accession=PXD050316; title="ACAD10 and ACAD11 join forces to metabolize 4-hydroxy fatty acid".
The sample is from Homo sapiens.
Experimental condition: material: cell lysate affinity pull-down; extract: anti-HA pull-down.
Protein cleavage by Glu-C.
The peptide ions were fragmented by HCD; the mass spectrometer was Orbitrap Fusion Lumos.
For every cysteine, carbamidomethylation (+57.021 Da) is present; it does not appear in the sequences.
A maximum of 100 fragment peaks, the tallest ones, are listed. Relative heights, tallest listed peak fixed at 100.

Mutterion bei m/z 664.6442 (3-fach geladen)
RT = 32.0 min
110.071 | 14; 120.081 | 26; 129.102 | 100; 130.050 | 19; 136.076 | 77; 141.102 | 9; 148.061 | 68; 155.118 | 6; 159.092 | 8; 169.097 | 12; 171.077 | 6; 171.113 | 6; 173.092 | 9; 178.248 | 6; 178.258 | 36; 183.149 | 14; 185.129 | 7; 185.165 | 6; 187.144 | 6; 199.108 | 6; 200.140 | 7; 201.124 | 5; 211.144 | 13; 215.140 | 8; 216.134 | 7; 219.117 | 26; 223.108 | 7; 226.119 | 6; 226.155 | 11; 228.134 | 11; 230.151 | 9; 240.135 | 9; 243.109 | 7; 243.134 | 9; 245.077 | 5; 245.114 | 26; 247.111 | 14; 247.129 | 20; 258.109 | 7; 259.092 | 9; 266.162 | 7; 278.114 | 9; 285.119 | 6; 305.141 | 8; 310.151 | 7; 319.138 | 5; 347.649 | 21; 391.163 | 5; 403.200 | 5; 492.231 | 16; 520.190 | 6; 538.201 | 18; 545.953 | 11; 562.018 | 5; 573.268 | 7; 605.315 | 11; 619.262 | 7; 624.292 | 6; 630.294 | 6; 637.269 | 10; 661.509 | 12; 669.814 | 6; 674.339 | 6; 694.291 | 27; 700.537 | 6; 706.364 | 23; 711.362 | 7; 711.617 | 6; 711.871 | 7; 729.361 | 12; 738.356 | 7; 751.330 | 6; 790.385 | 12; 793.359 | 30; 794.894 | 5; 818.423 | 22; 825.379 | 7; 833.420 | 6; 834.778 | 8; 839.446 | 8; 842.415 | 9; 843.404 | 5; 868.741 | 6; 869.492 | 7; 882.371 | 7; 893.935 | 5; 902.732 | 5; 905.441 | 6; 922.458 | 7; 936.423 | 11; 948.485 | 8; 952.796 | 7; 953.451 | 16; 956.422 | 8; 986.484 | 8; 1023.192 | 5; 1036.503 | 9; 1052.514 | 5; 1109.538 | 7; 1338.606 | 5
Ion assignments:
- 148.061: y(1) +E
- 247.129: y(2) +V
- 922.458: y(8)
- 1036.503: y(9) +N
- 247.111: b(2) +M[+15.9949]V
- 391.163: b(4) +GS
- 538.201: b(5) +M[+15.9949]
- 637.269: b(6) +V
- 694.291: b(7) +G
- 793.359: b(8) +V
- 956.422: b(9) +Y
- 130.050: y(1)-H2O
- 905.441: y(8)-NH3
- 240.135: b(3)-CH4SO
- 520.190: b(5)-H2O
- 573.268: b(6)-CH4SO
- 619.262: b(6)-H2O
- 630.294: b(7)-CH4SO
- 729.361: b(8)-CH4SO
- 669.814: b(13)-H2O^2
- 219.117: a(2)
- 403.200: int. M[+15.9949]VGV
- 120.081: imm. F
- 136.076: imm. Y
Top candidate: M[+15.9949]VGSM[+15.9949]VGVYNGKTFNQVE
P(correct): 0.99
Modified residues: oxidation on M1 and oxidation on M5; Molecular formula: C85H134N22O29S2; Theoretical neutral mass: 1990.9128 Da; Precursor mass error: -1.0 ppm; Explained intensity: 35%; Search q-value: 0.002; From protein: Small ribosomal subunit protein uS19 (RPS15, P62841); Residues: 89-106; Protein's organism: Homo sapiens; Observed mass: 1990.911 Da; Order taken from the database: M1-V2, G3-S4, G11-Q16